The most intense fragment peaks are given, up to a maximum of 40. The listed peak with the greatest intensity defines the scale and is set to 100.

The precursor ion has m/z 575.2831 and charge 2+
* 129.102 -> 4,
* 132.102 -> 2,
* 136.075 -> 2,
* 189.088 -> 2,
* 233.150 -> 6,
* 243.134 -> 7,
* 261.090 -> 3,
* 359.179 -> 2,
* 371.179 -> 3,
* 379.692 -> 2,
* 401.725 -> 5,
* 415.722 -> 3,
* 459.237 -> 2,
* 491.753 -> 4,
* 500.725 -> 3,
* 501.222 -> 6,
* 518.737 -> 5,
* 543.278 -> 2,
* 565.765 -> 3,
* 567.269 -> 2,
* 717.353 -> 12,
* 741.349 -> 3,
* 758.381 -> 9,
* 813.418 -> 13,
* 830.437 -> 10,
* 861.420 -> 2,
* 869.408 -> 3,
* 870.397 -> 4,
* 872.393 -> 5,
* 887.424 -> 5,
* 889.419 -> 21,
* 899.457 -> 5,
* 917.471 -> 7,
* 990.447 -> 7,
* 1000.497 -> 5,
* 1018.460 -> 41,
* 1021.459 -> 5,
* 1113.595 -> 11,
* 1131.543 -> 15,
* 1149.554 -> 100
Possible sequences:
- KERESQMEL - 0.99
PTMs: none; Elemental formula: C46H80N14O18S; Theoretical neutral mass: 1148.5496 Da; Mass error: +1.8 ppm; Bond coverage: 4 of 8; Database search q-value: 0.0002; Protein match: Myomegalin (PDE4DIP, Q5VU43)
Peak identities: 132.102 -> y1, 243.134 -> y2-H2O, 371.179 -> b6-NH3++, 379.692 -> b6++, 500.725 -> b8-H2O++, 501.222 -> b8-NH3++, 741.349 -> b6-NH3, 758.381 -> b6, 861.420 -> a7, 872.393 -> b7-NH3, 889.419 -> b7, 1018.460 -> b8, 1021.459 -> y8, 1149.554 -> p

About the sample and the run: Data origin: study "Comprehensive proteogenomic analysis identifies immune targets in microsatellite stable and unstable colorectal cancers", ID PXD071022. Organism of origin: Homo sapiens. Sample conditions: material: primary tumor tissue (large intestine); clinical group: colorectal adenocarcinoma; extract: HLA class I peptides (W6/32 immunoprecipitation). The peptides were measured without protease digestion. The instrument in this experiment was Orbitrap Ascend.